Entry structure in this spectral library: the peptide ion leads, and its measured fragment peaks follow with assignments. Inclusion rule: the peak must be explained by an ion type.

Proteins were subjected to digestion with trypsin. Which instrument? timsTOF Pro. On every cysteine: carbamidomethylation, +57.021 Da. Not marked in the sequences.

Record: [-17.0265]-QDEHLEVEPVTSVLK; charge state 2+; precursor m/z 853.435
465.172, 3 [a4]; 493.167, 7 [b4]; 578.259, 2 [a5]; 606.251, 5 [b5]; 665.301, 1 [b12-H2O++]; 735.290, 6 [b6]; 743.464, 5 [y7]; 834.357, 3 [b7];
872.503, 3 [y8]; 963.405, 5 [b8]; 971.575, 3 [y9]; 1100.617, 4 [y10]; 1213.692, 1 [y11]; 1329.596, 3 [b12-H2O]; 1350.756, 4 [y12]; 1479.800, 3 [y13];
1705.860, 100 [prec]
Confidence in the match: 0.99

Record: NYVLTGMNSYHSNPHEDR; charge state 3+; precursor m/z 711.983
250.118, 43 [a2]; 278.112, 8 [b2]; 377.179, 36 [b3]; 490.265, 5 [b4]; 653.297, 51 [y5]; 763.309, 10 [y13-H2O++]; 767.340, 42 [y6]; 854.372, 43 [y7];
919.906, 5 [y16-H2O++]; 991.432, 42 [y8]; 1154.493, 11 [y9]; 1337.563, 13 [y11-H2O]; 1355.564, 31 [y11]; 1486.621, 25 [y12]; 1543.630, 61 [y13]; 1627.655, 34 [y14-NH3];
1644.677, 81 [y14]; 1740.742, 25 [y15-NH3]; 1757.761, 100 [y15]; 1856.833, 79 [y16]
Confidence in the match: 0.99